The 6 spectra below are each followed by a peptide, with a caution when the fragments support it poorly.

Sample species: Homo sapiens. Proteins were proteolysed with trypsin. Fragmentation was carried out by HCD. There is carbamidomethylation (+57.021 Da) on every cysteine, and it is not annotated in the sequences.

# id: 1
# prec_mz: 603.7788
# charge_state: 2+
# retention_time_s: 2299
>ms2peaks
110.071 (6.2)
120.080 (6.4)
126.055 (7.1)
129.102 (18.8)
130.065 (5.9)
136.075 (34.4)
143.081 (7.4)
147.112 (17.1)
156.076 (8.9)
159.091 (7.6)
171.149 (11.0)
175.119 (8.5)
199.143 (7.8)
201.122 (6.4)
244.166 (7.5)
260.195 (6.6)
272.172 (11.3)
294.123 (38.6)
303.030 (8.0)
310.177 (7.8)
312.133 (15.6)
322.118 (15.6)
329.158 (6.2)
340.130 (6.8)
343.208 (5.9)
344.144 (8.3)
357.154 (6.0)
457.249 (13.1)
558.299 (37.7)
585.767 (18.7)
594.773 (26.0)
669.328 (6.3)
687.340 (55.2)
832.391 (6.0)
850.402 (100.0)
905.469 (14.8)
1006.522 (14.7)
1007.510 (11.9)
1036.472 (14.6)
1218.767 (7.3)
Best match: [Acetyl]-QWYETNAPR 0.99
Precursor neutral mass: 1205.543 Da
Explained peaks:
y1	175.119
y2	272.172
y3	343.208
y4	457.249
y5	558.299
y6	687.340
y7	850.402
y8	1036.472
b2	357.154
y6-18	669.328
y7-18	832.391
b2-17	340.130
a1	143.081
a2	329.158
parent-18^2	594.773
imm. Y	136.075
imm. W	159.091

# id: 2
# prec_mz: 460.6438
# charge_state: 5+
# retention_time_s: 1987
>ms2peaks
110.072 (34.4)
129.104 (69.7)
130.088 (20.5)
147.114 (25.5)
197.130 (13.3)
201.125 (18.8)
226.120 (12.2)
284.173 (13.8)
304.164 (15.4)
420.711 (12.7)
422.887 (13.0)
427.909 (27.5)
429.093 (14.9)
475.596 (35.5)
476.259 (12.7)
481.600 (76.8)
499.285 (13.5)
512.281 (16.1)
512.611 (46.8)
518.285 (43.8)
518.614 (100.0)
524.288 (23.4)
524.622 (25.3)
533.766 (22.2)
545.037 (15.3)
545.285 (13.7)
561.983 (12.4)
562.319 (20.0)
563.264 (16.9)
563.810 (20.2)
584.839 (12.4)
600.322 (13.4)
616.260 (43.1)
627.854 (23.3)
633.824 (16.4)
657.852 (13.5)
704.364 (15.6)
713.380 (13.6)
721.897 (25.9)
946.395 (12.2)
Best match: NKEEDLQSTKEERFPAIHK 0.99
Precursor neutral mass: 2298.183 Da
Explained peaks:
y1	147.114
y2	284.173
y8^2	499.285
y9^2	563.810
y10^2	627.854
y12^2	721.897
y12^3	481.600
y13^3	524.288
y14^3	561.983
y15^3	600.322
b5	616.260
y1-18	129.104
y1-17	130.088
y12-17^2	713.380
b2-17	226.120
imm. H	110.072
y13^3 isotope	524.622
y14^3 isotope	562.319

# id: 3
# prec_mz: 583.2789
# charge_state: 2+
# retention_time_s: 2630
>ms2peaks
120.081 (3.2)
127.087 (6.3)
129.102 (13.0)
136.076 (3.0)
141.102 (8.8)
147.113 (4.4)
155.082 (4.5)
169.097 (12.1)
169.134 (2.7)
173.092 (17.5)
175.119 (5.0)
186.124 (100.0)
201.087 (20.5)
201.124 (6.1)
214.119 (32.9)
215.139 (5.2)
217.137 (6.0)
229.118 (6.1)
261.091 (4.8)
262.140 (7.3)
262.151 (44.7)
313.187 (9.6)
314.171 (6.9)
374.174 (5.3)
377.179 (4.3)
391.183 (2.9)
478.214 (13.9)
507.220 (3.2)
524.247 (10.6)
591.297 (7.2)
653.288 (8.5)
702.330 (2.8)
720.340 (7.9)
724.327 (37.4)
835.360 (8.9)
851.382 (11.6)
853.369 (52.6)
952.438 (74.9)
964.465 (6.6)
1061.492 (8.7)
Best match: NVVEAQ[Deamidated]FDSR 0.99
Precursor neutral mass: 1164.543 Da
Explained peaks:
y1	175.119
y2	262.151
y3	377.179
y4	524.247
y5	653.288
y6	724.327
y7	853.369
y8	952.438
b2	214.119
b3	313.187
y4-17	507.220
y7-18	835.360
a2	186.124
int(EA-28)	173.092
int(EA)	201.087
int(VE-28)	201.124
int(VE)	229.118
imm. F	120.081

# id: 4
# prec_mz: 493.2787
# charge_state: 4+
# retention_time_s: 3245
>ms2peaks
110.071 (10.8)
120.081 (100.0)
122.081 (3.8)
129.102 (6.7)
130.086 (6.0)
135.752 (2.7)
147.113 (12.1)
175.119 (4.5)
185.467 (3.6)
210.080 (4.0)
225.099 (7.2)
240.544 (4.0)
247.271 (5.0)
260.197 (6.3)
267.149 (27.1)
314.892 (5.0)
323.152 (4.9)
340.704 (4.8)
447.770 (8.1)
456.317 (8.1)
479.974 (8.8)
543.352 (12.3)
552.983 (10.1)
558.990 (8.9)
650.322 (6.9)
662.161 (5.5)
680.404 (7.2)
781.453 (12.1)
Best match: FFSHTLTQILTHSPVLK picked at isotope +1 0.90
Precursor neutral mass: 1969.086 Da (M+1 peak)
Explained peaks:
y1	147.113
y2	260.197
y4	456.317
y5	543.352
y6	680.404
y6^2	340.704
y7	781.453
y8^2	447.770
y15^3	558.990
y1-18	129.102
y1-17	130.086
a2	267.149
int(SH)	225.099
imm. H	110.071
imm. F	120.081

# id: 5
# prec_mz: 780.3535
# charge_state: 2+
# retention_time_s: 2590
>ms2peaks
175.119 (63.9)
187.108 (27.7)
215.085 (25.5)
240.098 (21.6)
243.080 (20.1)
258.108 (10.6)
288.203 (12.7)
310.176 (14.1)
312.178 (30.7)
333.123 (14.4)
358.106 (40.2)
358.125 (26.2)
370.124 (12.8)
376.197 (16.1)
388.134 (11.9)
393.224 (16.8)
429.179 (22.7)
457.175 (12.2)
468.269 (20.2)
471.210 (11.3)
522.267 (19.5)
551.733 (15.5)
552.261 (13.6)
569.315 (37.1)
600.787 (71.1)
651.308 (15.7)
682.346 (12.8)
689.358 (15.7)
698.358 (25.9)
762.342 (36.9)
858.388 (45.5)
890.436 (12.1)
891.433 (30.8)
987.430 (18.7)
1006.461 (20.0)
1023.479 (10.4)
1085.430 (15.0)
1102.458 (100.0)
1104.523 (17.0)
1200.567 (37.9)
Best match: EQTPPDAMALENSR picked at isotope +1 0.75; or EQ[Deamidated]TPPDAMALENSR 0.15
Either deamidation, or the instrument picked a heavier isotope.
Precursor neutral mass: 1558.692 Da (M+1 peak)
Explained peaks (best match):
y1	175.119
y3	376.197
y6	689.358
y8	891.433
y9	1006.461
y10^2	552.261
y11	1200.567
y11^2	600.787
y12^2	651.308
b2	258.108
b2-18	240.098

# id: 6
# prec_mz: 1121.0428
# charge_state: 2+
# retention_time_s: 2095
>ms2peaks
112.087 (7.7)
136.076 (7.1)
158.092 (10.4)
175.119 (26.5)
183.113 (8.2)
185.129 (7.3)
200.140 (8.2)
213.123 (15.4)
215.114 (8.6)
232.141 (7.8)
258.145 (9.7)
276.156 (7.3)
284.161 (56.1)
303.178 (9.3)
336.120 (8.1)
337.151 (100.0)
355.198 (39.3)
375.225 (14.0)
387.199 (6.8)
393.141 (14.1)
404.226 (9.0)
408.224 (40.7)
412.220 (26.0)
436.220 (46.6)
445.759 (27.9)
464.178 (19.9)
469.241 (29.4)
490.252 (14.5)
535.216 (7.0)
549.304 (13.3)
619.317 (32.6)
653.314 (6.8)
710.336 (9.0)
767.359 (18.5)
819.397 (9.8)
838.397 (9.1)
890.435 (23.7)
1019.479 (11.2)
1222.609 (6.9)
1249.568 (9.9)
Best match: [Gln->pyro-Glu]-QPQVLGTERTEEAAESQTAGR 0.99
Precursor neutral mass: 2240.071 Da
Explained peaks:
y1	175.119
y2	232.141
y3	303.178
y4	404.226
y6	619.317
y8	819.397
y9	890.435
y10	1019.479
y12	1249.568
b3	337.151
b4	436.220
b5	549.304
b11	1222.609
y1-17	158.092
y2-17	215.114
y4-17	387.199
a4	408.224
imm. R-17	112.087